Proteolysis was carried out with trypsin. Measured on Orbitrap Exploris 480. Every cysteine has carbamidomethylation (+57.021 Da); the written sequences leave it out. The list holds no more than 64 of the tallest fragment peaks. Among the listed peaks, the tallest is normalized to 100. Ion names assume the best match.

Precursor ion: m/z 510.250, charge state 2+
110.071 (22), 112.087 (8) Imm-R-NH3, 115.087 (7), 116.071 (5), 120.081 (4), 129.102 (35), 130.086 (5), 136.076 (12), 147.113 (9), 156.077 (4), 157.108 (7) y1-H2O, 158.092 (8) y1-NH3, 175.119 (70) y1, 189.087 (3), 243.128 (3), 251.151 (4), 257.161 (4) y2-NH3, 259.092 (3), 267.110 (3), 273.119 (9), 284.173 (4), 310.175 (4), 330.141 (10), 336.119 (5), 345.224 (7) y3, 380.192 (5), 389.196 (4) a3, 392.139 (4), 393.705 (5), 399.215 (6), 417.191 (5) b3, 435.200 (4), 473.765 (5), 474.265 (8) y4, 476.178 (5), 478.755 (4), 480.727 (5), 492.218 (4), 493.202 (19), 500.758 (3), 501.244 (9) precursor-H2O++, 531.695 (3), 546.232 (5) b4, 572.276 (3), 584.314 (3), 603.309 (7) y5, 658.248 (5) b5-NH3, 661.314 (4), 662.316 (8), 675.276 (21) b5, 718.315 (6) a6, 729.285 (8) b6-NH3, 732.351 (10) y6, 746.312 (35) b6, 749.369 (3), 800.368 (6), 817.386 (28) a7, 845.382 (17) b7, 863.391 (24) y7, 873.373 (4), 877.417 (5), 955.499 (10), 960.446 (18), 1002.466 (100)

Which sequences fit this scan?
RMEEEAVR
Confidence: high

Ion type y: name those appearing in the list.
y1, y3, y4, y5, y6 and y7.

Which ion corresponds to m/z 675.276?
m/z 675.276 represents b5, namely the first 5 residues (RMEEE), charge 1+.

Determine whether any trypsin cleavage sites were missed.
1, namely after R1.